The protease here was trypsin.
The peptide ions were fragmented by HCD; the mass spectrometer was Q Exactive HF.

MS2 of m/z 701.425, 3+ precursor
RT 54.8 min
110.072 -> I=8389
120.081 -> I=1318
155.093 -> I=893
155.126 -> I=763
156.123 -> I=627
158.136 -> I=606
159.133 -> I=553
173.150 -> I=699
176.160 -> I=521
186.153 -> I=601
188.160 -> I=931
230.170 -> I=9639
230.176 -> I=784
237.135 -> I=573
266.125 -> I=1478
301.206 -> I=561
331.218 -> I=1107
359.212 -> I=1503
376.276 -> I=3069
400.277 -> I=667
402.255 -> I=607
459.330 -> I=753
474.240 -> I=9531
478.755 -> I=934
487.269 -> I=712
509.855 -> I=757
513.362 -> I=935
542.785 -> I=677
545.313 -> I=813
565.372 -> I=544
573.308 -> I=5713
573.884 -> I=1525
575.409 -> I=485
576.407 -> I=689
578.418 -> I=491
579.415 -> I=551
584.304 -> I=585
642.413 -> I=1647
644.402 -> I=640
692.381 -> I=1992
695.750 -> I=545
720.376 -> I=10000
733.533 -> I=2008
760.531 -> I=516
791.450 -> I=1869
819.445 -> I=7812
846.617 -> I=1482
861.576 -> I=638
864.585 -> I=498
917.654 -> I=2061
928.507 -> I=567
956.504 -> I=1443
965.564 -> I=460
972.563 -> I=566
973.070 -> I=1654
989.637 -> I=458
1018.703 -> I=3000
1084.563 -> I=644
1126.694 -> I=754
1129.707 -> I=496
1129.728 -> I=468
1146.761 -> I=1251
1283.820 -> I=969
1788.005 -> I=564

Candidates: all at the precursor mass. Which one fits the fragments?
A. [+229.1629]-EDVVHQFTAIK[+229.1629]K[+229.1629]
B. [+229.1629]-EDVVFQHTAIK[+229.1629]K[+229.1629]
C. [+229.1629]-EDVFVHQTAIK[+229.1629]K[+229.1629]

Answer C: [+229.1629]-EDVFVHQTAIK[+229.1629]K[+229.1629]. Matched b and y fragment ions: 12 for A, 15 for B and 20 for C.

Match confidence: 0.99
Matched peaks: y1+ 376.276, y2+ 733.533, y3+ 846.617, y4+ 917.654, y4++ 459.330, y5+ 1018.703, y5++ 509.855, y6+ 1146.761, y6++ 573.884, y7+ 1283.820, y7++ 642.413, b1+ 359.212, b2+ 474.240, b3+ 573.308, b4+ 720.376, b5+ 819.445, b6+ 956.504, b6++ 478.755, b7+ 1084.563, b7++ 542.785, y6-NH3+ 1129.728, y6-NH3++ 565.372, b8-H2O++ 584.304, a1+ 331.218, a3+ 545.313, a4+ 692.381, a5+ 791.450, a6+ 928.507, precursor-NH3+++ 695.750, internal VH 237.135, internal HQ 266.125, imm. H 110.072, imm. F 120.081, whole tag 230.170